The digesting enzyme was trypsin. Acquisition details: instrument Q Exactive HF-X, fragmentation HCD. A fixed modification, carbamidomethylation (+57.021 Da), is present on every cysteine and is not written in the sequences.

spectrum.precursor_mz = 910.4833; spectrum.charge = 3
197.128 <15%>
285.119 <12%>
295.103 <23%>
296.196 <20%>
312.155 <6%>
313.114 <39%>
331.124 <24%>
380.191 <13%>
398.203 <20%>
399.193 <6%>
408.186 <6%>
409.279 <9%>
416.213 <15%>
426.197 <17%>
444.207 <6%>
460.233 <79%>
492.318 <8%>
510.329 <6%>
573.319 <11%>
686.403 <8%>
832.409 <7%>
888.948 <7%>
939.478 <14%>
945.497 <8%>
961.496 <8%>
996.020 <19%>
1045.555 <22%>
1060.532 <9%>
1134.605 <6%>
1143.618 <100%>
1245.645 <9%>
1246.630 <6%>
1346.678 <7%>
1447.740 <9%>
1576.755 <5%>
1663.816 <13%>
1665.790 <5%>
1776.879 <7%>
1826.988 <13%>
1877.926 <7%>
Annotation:
y4: 460.233
y5 +L: 573.319
y6 +L: 686.403
y8 +CV: 945.497
y9 +D: 1060.532
y11 +GK: 1245.645
y12 +T: 1346.678
y13 +T: 1447.740
y15 +SE: 1663.816
y15^2: 832.409
y16 +L: 1776.879
y16^2: 888.948
y17 +T: 1877.926
y17^2: 939.478
y18^2 +L: 996.020
y19^2 +V: 1045.555
y21^2 +PV: 1143.618
b4: 331.124
b5 +I: 444.207
y21-H2O^2: 1134.605
b4-H2O: 313.114
b5-H2O: 426.197
a5: 416.213
internal PV: 197.128
internal PVV: 296.196
internal IPVV: 409.279
internal PVVLT: 510.329
Assignment: EGGSIPVVLTLSETTGKDCVLLPMGR
Reliability: 0.99
Modified residues: only the fixed ones | Elemental formula: C117H201N31O39S2 | Residues whose order the peaks leave open: E1-S4, P6-V7, S12-E13, G16-K17, C19-V20, P23-R26